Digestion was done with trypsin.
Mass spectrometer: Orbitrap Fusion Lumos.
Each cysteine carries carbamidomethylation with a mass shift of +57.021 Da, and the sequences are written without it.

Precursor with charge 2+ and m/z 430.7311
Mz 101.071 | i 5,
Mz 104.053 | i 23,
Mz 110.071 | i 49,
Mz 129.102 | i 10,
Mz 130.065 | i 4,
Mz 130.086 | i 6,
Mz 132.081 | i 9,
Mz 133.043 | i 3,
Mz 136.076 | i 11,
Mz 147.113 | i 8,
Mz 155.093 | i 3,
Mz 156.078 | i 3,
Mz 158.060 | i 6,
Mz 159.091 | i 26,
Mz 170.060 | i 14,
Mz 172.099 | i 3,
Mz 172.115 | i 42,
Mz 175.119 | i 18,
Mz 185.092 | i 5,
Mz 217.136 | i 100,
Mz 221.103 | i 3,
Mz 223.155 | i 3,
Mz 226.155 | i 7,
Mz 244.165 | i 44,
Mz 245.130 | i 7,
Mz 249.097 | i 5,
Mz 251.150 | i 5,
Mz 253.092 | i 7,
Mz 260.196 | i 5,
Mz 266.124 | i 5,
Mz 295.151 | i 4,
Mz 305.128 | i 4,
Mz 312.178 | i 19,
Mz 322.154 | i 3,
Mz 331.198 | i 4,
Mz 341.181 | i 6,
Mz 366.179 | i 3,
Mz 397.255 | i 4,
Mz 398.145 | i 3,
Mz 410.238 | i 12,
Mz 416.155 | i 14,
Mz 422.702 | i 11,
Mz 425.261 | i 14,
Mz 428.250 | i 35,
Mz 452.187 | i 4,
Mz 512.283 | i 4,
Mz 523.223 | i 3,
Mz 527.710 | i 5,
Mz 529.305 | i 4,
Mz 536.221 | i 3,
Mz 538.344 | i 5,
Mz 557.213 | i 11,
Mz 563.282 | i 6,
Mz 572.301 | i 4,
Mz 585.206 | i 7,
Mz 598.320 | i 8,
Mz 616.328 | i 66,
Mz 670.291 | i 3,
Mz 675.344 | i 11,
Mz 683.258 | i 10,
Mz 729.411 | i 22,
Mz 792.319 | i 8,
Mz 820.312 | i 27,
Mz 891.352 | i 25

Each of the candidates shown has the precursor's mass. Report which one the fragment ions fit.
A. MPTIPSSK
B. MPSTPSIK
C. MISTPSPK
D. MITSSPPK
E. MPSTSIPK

Option C.

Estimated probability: 99%
Matched peaks:
M immonium: 104.053
y1-H2O: 129.102
y1-NH3: 130.086
y1: 147.113
int. PS: 185.092
a2: 217.136
y2-H2O: 226.155
y2: 244.165
b2: 245.130
y3: 331.198
y4-H2O: 410.238
y4: 428.250
y5: 529.305
y6-H2O: 598.320
y6: 616.328
y7: 729.411